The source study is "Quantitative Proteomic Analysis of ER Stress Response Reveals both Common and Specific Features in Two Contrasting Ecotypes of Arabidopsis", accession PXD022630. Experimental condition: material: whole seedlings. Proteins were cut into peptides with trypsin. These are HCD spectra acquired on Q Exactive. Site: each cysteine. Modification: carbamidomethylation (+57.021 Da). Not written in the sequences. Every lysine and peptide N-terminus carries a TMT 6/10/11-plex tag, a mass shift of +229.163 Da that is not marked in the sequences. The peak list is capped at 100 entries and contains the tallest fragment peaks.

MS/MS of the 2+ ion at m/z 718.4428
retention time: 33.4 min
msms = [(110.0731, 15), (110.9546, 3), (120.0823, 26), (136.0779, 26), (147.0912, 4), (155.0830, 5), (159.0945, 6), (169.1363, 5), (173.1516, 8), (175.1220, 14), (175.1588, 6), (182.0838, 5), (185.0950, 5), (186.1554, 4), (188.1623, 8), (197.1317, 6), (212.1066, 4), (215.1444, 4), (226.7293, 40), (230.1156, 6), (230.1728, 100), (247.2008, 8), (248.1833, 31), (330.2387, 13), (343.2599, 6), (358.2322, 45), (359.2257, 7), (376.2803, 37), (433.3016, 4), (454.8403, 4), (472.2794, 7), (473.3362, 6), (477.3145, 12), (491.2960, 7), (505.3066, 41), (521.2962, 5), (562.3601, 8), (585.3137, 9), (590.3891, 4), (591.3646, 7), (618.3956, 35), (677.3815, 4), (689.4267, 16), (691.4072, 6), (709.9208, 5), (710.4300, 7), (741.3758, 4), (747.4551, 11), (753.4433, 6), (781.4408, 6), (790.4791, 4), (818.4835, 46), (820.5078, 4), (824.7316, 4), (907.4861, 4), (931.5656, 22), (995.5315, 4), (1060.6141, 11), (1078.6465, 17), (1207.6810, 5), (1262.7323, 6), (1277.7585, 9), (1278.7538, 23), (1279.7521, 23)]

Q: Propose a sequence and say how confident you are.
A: QFLAELEK, probability 99%

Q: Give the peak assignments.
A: y1 (376.2803), y4 (747.4551), y7 (1078.6465), b1 (358.2322), b2 (505.3066), b3 (618.3956), b4 (689.4267), b5 (818.4835), b6 (931.5656), b7 (1060.6141), a1 (330.2387), a2 (477.3145), a3 (590.3891), a5 (790.4791), precursor-17^2 (709.9208), imm F (120.0823), whole tag (230.1728), precursor-17^2 isotope (710.4300)

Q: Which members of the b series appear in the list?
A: b1, b2, b3, b4, b5, b6 and b7.

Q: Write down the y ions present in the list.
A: y1, y4 and y7.

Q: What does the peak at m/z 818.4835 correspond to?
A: At m/z 818.4835: b5, corresponding to the first 5 residues (QFLAE), charge 1+.

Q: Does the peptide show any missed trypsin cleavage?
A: Count: 0.